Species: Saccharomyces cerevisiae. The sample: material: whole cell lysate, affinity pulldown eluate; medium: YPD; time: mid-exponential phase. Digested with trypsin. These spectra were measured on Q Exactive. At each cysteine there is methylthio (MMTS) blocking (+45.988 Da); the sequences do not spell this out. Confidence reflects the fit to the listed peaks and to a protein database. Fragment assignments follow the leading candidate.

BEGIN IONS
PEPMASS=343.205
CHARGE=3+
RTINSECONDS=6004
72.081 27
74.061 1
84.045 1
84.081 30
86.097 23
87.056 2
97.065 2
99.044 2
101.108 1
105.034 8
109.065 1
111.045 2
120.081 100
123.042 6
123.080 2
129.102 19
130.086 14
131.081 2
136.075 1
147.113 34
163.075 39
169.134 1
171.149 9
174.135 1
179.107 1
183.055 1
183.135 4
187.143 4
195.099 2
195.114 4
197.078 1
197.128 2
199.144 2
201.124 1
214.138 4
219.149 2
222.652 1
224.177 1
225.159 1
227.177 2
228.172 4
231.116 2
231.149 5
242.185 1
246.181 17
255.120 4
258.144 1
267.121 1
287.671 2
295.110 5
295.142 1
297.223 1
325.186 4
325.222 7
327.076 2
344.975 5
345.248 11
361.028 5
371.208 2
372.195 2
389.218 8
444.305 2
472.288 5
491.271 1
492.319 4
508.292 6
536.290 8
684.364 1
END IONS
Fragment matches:
147.113	y1 +K
74.061	y1++
246.181	y2 +V
345.248	y3 +V
492.319	y4 +F
242.185	b2 +KL
389.218	b3 +M(+15.99)
195.114	b3++
536.290	b4 +F
129.102	y1-H2O
130.086	y1-NH3
228.172	y2-H2O
224.177	b2-H2O
225.159	b2-NH3
325.222	b3-CH4SO
371.208	b3-H2O
372.195	b3-NH3
472.288	b4-CH4SO
101.108	a1
508.292	a4
171.149	VV-CO internal
199.144	VV internal
295.110	M(+15.99)F internal
295.142	FF internal
72.081	immonium V
84.081	immonium K-NH3
86.097	immonium L/I
120.081	immonium F
Peptide: KLM(+15.99)FFVVK - 0.99
Theoretical neutral mass: 1026.5936 Da
Intensity explained: 72%
Bond coverage: 6 of 7
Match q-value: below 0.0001
Organism: Saccharomyces cerevisiae
Measured neutral mass: 1026.593 Da
Order not fixed by the main ion series: K1-L2